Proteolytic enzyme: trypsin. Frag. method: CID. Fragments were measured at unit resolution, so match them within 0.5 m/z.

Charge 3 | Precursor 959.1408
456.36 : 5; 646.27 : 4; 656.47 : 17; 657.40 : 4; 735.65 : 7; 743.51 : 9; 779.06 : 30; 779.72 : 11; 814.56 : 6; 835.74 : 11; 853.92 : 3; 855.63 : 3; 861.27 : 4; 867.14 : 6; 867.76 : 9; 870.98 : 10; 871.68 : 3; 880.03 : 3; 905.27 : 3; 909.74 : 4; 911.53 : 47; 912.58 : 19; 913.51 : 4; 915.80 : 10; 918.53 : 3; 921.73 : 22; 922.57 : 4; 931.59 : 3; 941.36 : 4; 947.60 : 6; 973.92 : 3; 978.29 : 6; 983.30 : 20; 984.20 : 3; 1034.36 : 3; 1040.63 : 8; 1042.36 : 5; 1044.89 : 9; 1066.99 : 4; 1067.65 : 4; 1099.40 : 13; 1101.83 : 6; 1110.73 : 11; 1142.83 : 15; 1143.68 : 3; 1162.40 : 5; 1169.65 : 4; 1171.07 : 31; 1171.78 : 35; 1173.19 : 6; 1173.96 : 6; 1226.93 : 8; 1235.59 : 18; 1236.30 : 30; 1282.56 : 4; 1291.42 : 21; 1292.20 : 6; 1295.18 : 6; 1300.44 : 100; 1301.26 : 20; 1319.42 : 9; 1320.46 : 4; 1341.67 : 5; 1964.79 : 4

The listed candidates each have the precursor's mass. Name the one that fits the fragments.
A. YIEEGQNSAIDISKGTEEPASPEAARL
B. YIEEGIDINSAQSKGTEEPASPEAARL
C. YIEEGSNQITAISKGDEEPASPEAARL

The answer is C.

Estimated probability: 99%
Peak identities:
* 456.36 = y(9)++
* 656.47 = y(6)
* 657.40 = y(6) isotope
* 735.65 = y(14)++
* 743.51 = y(7)
* 779.06 = y(15)++
* 814.56 = y(8)
* 835.74 = y(16)++
* 853.92 = b(16)++
* 870.98 = y(17)++
* 911.53 = y(9)
* 912.58 = y(9) isotope
* 915.80 = b(26)+++
* 918.53 = b(17)++
* 921.73 = y(18)++
* 978.29 = y(19)++
* 983.30 = b(18)++
* 1040.63 = y(10)
* 1042.36 = y(20)++
* 1066.99 = b(20)++
* 1099.40 = y(21)++
* 1110.73 = b(21)++
* 1142.83 = y(22)++
* 1169.65 = y(11)
* 1171.07 = y(23)++
* 1226.93 = y(24)-H2O++
* 1235.59 = y(24)++
* 1291.42 = y(25)-H2O++
* 1300.44 = y(25)++
* 1341.67 = y(13)